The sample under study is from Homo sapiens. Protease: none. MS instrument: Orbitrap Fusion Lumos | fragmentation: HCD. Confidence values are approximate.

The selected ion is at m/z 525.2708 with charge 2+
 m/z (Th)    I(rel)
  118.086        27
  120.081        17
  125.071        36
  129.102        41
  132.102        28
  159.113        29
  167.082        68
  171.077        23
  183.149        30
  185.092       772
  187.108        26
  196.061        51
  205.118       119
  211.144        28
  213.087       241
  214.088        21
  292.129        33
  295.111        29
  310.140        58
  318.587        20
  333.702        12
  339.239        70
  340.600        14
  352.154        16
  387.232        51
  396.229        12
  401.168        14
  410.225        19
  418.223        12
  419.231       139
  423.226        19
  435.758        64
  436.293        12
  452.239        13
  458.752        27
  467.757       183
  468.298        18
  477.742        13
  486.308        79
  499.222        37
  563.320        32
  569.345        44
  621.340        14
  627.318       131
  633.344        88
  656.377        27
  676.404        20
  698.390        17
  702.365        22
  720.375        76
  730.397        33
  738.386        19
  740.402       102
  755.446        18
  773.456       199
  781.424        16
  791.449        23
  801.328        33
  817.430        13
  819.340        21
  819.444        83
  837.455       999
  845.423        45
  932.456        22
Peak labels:
118.086 y1
205.118 y2
352.154 y3
499.222 y4
627.318 y5
740.402 y6
837.455 y7
419.231 y7^2
467.757 y8^2
213.087 b2
310.140 b3
423.226 b4
698.390 b6
845.423 b7
932.456 b8
187.108 y2-H2O
563.320 y5-CH4SO
676.404 y6-CH4SO
773.456 y7-CH4SO
819.444 y7-H2O
387.232 y7-CH4SO^2
410.225 y7-H2O^2
435.758 y8-CH4SO^2
458.752 y8-H2O^2
292.129 b3-H2O
781.424 b7-CH4SO
185.092 a2
817.430 a7
183.149 int(PL-CO)
211.144 int(PL)
295.111 int(FM(ox))
339.239 int(PLK)
436.293 int(PPLK)
486.308 int(PLKF)
633.344 int(PLKFM(ox))
720.375 int(PLKFM(ox)S)
730.397 int(PPLKFM(ox))
120.081 immonium F
214.088 b2+i
First choice: DPPLKFM(ox)SV - confident
PTMs: oxidation on M7; Monoisotopic mass: 1048.5263 Da; Intensity explained: 86%; Bond coverage: 8 of 8; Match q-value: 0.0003; Protein match: Heterogeneous nuclear ribonucleoprotein F (HNRNPF, P52597); Neutral mass: 1048.527 Da; Residues whose order the peaks leave open: none